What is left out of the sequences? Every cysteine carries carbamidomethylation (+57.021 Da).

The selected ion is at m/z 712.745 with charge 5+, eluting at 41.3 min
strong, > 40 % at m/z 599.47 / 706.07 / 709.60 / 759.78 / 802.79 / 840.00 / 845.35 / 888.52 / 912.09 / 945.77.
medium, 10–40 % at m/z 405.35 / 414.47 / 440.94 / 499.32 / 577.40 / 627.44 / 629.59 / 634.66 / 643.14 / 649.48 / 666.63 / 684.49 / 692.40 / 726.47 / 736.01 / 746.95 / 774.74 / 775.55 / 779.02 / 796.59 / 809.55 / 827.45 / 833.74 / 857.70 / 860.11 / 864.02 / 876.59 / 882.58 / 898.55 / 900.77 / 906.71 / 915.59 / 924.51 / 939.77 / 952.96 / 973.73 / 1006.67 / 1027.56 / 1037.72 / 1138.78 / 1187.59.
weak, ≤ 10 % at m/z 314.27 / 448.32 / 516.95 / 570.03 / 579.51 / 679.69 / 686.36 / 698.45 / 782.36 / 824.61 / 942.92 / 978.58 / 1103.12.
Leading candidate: QRVDQVTAEQEAMKVQAVHSHSEEHQEATTR 99%
Modified residues: none
Formula: C145H235N49O54S
Share of listed intensity explained: 57%
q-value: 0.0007
Protein: Synaptopodin-2 isoform X1 (SYNPO2, A0A6J0SQE1)
Species: Pogona vitticeps
Measured neutral mass: 3558.689 Da
Interpreted peaks: precursor-18^5 (709.60), y(24)^3 (912.09), y(21)^3 (802.79), y(23)^3 (888.52), y(25)^3 (945.77), y(20)^3 (759.78), y(22)^3 (845.35), b(5) (627.44), b(6) (726.47), y(17)^2 (973.73), b(8) (898.55), b(9) (1027.56), y(18)^3 (692.40), b(7)^2 (414.47), b(7) (827.45), y(5) (577.40), y(15)^2 (860.11), y(18)^2 (1037.72), b(15)^2 (857.70), b(4) (499.32), b(11)^2 (643.14), y(10) (1187.59), y(20)^2 (1138.78), b(18)^2 (1006.67), b(5)^2 (314.27), a(6) (698.45), y(14)^2 (824.61), y(19)^2 (1103.12), y(4) (448.32)

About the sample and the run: organism=Pogona vitticeps. Proteolytic enzyme: trypsin. The instrument was Orbitrap Fusion Lumos. Fragment m/z values are accurate only to about 0.5.